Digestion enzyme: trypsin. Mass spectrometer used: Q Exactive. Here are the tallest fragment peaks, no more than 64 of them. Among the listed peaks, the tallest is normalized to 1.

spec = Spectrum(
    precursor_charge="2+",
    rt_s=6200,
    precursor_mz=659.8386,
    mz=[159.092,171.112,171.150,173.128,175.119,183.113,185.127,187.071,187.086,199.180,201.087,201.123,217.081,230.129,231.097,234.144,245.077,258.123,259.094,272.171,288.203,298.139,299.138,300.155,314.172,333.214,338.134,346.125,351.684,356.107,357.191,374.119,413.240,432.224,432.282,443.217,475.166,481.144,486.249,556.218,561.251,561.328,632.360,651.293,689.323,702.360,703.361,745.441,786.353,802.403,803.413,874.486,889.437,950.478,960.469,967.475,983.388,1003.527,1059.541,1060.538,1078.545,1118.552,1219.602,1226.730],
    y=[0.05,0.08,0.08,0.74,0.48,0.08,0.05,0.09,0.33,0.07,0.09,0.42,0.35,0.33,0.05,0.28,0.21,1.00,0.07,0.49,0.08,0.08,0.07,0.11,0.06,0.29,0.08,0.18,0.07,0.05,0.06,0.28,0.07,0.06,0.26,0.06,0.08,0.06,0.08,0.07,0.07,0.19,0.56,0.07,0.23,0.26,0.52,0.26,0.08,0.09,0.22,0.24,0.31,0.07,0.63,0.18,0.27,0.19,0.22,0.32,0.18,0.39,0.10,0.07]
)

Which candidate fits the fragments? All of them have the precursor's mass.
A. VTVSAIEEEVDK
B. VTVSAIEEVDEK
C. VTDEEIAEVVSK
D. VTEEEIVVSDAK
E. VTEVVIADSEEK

C, i.e. VTDEEIAEVVSK. The number of matched b and y ions is 3 for A, 3 for B, 11 for C, 3 for D and 3 for E.

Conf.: confident, 99%
Fragment annotation: 173.128 -> a2+, 632.360 -> y6+, 201.123 -> b2+, 1118.552 -> y10+, 333.214 -> y3+, 374.119 -> int(DEE), 234.144 -> y2+, 745.441 -> y7+, 432.282 -> y4+, 874.486 -> y8+, 561.328 -> y5+, 1003.527 -> y9+, 346.125 -> int(TDE), 300.155 -> int(AEV), 1219.602 -> y11+, 475.166 -> int(TDEE), 298.139 -> b3-H2O+, 183.113 -> b2-H2O+, 556.218 -> b5-H2O+, 413.240 -> int(IAEV), 314.172 -> int(EIA), 356.107 -> int(DEE-H2O)